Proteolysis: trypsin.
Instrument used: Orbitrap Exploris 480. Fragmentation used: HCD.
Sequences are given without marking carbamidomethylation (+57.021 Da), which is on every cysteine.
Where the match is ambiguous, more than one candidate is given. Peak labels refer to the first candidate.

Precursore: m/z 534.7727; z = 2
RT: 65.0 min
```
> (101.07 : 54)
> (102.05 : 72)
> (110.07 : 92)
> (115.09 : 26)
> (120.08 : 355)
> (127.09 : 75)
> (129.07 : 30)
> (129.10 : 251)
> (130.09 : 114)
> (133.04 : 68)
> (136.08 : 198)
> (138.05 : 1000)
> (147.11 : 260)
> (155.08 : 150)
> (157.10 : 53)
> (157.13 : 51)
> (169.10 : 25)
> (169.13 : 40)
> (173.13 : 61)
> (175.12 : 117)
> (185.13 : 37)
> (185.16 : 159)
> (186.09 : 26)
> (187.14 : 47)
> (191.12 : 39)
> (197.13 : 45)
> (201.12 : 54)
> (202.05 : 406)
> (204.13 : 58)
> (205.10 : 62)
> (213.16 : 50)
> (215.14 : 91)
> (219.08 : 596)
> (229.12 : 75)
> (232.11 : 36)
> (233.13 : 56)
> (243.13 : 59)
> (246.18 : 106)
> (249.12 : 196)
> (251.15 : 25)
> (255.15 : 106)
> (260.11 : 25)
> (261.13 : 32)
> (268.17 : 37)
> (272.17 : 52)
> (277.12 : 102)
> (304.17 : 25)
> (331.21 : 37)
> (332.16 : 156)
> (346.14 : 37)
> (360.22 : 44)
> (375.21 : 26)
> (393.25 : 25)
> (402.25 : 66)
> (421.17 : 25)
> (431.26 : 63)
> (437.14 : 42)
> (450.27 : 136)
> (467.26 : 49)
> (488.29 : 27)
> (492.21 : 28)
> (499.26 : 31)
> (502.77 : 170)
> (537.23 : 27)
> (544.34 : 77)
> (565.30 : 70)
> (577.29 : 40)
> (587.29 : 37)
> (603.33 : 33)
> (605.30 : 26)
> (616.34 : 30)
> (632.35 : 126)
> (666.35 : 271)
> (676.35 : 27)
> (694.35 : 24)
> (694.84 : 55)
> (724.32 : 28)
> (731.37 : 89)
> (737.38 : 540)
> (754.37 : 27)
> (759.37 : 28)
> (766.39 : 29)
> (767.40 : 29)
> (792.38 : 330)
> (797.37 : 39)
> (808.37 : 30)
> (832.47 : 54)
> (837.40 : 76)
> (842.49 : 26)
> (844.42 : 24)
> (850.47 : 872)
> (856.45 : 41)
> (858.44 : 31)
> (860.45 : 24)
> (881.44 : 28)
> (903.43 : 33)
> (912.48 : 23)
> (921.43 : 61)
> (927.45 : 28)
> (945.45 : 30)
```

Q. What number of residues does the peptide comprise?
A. It has 10 residues.

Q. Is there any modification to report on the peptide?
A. Modified: yes (oxidation on M2).

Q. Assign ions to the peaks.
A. 147.11 [y_1], 246.18 [y_2], 393.25 [y_3], 450.27 [y_4], 565.30 [y_5], 666.35 [y_6], 737.38 [y_7], 850.47 [y_8], 219.08 [b_2], 332.16 [b_3], 129.10 [y_1-H2O], 130.09 [y_1-NH3], 155.08 [b_2-CH4SO], 268.17 [b_3-CH4SO], 759.37 [b_8-CH4SO], 304.17 [a_3], 502.77 [prec-CH4SO²⁺], 421.17 [internal-TDGF], 120.08 [F immonium]

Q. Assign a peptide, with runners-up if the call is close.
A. AM(+15.99)LATDGFVK, probability 0.99

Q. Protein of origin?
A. Dihydrolipoyl dehydrogenase (lpdA, Q1MAX0, Rhizobium johnstonii), residues 391 to 400; it is shared, with other genes numbering 18.

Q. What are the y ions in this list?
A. y1, y2, y3, y4, y5, y6, y7 and y8.

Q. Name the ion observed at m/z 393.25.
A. The annotation at m/z 393.25 is y_3, which stands for the last 3 residues (FVK), charge 1+.

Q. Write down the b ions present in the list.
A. b2 and b3.